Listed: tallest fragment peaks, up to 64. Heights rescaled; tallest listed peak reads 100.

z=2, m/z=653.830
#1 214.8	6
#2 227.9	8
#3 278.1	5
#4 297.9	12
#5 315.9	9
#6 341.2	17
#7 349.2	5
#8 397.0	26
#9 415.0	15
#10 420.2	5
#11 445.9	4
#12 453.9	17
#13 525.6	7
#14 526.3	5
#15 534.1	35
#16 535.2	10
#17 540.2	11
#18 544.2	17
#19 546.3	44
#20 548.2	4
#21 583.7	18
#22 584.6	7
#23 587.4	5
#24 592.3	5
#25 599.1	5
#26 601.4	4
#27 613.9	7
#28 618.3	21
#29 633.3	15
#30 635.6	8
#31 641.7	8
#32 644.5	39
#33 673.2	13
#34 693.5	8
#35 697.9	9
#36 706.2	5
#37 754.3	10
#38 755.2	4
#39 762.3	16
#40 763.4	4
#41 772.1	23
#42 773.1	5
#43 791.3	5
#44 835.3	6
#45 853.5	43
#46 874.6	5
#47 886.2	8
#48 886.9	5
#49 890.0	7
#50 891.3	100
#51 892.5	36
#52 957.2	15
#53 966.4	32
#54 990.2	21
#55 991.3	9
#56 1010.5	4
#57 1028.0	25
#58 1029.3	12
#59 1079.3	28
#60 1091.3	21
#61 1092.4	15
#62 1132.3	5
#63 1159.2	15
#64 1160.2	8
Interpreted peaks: 278.1 is y2 +MK | 349.2 is y3 +A | 420.2 is y4 +A | 534.1 is y5 +N | 633.3 is y6 +V | 762.3 is y7 +E | 891.3 is y8 +E | 990.2 is y9 +V | 1091.3 is y10 +T | 546.3 is y10^2 | 214.8 is b2 +DV | 315.9 is b3 +T | 415.0 is b4 +V | 544.2 is b5 +E | 673.2 is b6 +E | 772.1 is b7 +V | 886.2 is b8 +N | 957.2 is b9 +A | 1028.0 is b10 +A | 1159.2 is b11 +M | 297.9 is b3-H2O | 397.0 is b4-H2O | 644.5 is precursor-H2O^2 | 535.2 is y5+i | 763.4 is y7+i | 773.1 is b7+i | 892.5 is y8+i | 991.3 is y9+i | 1092.4 is y10+i | 1160.2 is b11+i
Assignment: DVTVEEVNAAMK at M+1 - 0.90 / NILIC[Carbamidomethyl]TGC[Carbamidomethyl]VTR - 0.05
The fragments do not clearly separate these candidates.
Modifications: none; Theoretical neutral mass: 1304.6282 Da; Matched intensity: 62%; Cleavages seen: 10 of 11; Residues the ladder does not order: D1-V2

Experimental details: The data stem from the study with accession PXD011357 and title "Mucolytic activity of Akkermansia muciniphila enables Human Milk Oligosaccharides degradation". Source species: Akkermansia muciniphila ATCC BAA-835. The study asks whether Akkermansia muciniphila can grow on human milk and degrade human milk oligosaccharides using its mucin-degrading enzymes. Label-free proteomics compared cells grown in basal medium with purified mucin (15 h) against cells grown with 10% human milk (48 h), with 4 biological replicates each and each gel lane cut into three slices. Experimental condition: strain: Muc T (ATCC BAA-835); material: cells; genotype: wild type; medium: basal medium with 0.5% purified mucin; time: 15 h. Digestion enzyme: trypsin. The mass spectrometer used was LTQ Orbitrap, with CID as the fragmentation method. Fragment m/z values are accurate only to about 0.5.